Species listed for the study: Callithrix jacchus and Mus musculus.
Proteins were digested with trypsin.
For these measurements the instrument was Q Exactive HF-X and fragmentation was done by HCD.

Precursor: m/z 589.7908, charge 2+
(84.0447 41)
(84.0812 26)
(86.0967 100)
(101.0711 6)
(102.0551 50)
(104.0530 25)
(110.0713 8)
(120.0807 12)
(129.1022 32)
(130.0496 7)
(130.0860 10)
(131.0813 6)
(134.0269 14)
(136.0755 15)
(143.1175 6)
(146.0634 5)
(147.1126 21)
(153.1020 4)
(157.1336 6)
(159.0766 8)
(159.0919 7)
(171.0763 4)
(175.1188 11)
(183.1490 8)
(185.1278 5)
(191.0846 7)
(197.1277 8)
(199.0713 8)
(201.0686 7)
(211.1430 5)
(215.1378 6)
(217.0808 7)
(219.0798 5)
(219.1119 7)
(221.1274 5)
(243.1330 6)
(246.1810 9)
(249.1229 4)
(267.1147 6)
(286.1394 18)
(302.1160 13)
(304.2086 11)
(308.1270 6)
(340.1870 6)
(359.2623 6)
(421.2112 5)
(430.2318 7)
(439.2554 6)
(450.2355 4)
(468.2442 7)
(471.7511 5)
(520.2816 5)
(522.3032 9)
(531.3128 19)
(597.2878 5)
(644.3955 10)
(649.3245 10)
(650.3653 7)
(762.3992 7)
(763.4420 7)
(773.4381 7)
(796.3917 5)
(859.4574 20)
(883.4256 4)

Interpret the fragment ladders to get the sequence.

A precursor at m/z 589.7908 with charge 2+ means a neutral mass of 1177.567 Da.

y series (read from the C-terminus; start 19.018, water plus a proton):
y1 147.1126: +128.0948 = K
y2 308.1270: +161.0144 = C(+58.01)
y3 421.2112: +113.0842 = L/I
y4 520.2816: +99.0704 = V
y5 649.3245: +129.0429 = E
y6 762.3992: +113.0747 = L/I
y7 859.4574: +97.0582 = P
From the final y ion to the whole peptide (MH+): 319.12 = a stretch of undetermined residues

What the steps support is [gap 319.12]PLEVLC(cm)K; they leave the rest open. L is written for L/I.

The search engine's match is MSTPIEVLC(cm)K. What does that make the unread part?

- MST: calculated 319.120, observed 319.12
Peptide mass: 1177.572 Da (calculated).

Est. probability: 99%
Fragment assignments: 86.0967 is L/I immonium, 102.0551 is E immonium, 84.0447 is E-H2O immonium, 129.1022 is y1-H2O, 84.0812 is K-NH3 immonium, 104.0530 is M immonium, 147.1126 is y1, 859.4574 is y7, 286.1394 is int STP, 302.1160 is b3-H2O, 130.0860 is y1-NH3, 649.3245 is y5, 430.2318 is y7²⁺, 191.0846 is a2, 201.0686 is b2-H2O, 762.3992 is y6, 439.2554 is int PIEV, 340.1870 is int PIE, 308.1270 is y2, 520.2816 is y4, 471.7511 is y8-H2O²⁺, 219.0798 is b2, 421.2112 is y3